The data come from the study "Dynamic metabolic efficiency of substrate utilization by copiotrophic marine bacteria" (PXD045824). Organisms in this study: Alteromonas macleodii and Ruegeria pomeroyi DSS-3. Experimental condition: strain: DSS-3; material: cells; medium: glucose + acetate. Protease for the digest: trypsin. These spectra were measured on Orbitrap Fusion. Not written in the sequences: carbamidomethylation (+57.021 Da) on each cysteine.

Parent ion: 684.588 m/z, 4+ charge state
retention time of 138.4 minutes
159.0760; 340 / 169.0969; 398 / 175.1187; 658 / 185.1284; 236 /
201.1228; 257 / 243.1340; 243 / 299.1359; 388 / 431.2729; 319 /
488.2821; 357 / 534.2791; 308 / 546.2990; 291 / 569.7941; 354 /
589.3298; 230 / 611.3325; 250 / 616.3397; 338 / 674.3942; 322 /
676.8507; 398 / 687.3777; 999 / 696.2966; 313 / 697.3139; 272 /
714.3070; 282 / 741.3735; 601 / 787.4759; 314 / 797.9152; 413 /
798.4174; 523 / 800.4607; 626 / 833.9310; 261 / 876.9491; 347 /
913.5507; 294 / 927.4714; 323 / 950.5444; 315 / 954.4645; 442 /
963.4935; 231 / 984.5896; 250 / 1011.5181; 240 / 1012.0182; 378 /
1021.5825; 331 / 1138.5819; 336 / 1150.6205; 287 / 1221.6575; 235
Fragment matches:
175.1187  y1
431.2729  y3
546.2990  y4
674.3942  y5
787.4759  y6
950.5444  y7
1021.5825  y8
1150.6205  y9
1221.6575  y10
611.3325  y10++
676.8507  y11++
741.3735  y12++
797.9152  y13++
876.9491  y15++
927.4714  y16++
1011.5181  y18++
159.0760  b2
714.3070  b7
299.1359  b4-H2O
696.2966  b7-H2O
169.0969  int AP
185.1284  int AI
243.1340  int IE
798.4174  y13++ iso1
1012.0182  y18++ iso1
Putative IDs:
#1 TGSAYYAPATSAIEMAEAYLKDQKR	99%
Elemental formula: C120H187N31O40S
Monoisotopic mass: 2734.3272 Da
Neutral mass: 2734.323 Da
Order taken from the database: T1-G2, S3-A7, P8-A9, S11-A12, Q23-K24